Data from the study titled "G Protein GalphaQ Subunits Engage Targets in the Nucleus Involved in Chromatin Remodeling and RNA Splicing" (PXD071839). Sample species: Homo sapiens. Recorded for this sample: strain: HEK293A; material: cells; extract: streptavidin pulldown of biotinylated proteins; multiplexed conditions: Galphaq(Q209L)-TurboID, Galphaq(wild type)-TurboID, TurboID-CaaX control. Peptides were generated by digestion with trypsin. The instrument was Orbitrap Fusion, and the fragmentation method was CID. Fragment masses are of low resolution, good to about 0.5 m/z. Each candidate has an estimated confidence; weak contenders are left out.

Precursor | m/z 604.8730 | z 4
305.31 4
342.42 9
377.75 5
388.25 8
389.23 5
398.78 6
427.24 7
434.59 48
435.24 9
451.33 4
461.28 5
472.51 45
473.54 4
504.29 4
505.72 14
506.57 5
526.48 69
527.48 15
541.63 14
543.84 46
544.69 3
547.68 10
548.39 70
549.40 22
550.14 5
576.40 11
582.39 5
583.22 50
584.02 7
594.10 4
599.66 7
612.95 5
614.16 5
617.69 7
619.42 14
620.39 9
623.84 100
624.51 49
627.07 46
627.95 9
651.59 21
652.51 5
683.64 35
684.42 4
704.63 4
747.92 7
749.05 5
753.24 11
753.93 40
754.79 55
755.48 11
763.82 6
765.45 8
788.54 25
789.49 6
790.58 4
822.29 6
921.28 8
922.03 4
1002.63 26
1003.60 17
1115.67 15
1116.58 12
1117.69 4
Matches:
  [TMTpro]-VTAPDVDLHLK[TMTpro]APK[TMTpro] (99%)
Error: -1.7 ppm; Explained intensity: 59%; Backbone bonds with an ion: 10 of 13; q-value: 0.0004; Source protein: Neuroblast differentiation-associated protein AHNAK (AHNAK, Q09666); Species: Homo sapiens; Observed mass: 2415.463 Da; Order not shown by the fragments: V1-A3, P4-D5
Labelled peaks: 451.33 -> y1, 472.51 -> y7+++, 526.48 -> y4++, 543.84 -> y9+++, 548.39 -> y2, 549.40 -> y2 M+1, 576.40 -> b3, 583.22 -> y5++, 619.42 -> y3, 623.84 -> b12+++, 627.07 -> b9++, 651.59 -> y6++, 683.64 -> b10++, 765.45 -> y8++, 788.54 -> b5, 789.49 -> b5 M+1, 921.28 -> y11++, 1002.63 -> b7, 1003.60 -> b7 M+1, 1115.67 -> b8, 1116.58 -> b8 M+1